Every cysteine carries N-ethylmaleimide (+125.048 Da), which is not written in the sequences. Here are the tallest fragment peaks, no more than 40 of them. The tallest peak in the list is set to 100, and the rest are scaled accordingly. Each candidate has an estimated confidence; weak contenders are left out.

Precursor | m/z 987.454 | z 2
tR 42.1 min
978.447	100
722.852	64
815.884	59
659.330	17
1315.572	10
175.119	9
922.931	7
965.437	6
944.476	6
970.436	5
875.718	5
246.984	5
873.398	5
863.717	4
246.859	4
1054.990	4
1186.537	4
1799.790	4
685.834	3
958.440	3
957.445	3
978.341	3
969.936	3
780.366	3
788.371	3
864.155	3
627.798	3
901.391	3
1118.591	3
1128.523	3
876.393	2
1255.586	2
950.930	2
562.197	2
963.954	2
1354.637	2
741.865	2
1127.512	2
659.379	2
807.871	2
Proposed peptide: EVDADTAQAEREPQQMR
Certainty: 99%
Close rivals: none in contention
Formula: C78H128N26O32S
Calculated mass: 1972.8909 Da
Share of listed intensity explained: 79%
Bonds covered: 10 of 16
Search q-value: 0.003
Source protein: Glucosidase 2 subunit beta (GCS2beta, Q9VJD1)
Measured neutral mass: 1972.893 Da
Order not fixed by the main ion series: T6-A9, P13-M16
Assignments:
175.12	y1
659.33	y5
722.85	y12++
780.37	y13++
788.37	y6
815.88	y14++
873.40	y15++
901.39	b9
922.93	y16++
944.48	y7
978.45	precursor-H2O++
1186.54	b11
1255.59	y10-NH3
1315.57	b12
1799.79	b16

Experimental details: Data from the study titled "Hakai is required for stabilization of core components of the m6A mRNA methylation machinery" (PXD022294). Source species: Drosophila melanogaster. Sample details: strain: S2R+; material: cells; silac mix: Hakai knockdown (heavy) vs lacZ control knockdown (light), forward. Proteins were subjected to digestion with trypsin. Spectra were recorded on Q Exactive Plus using HCD fragmentation.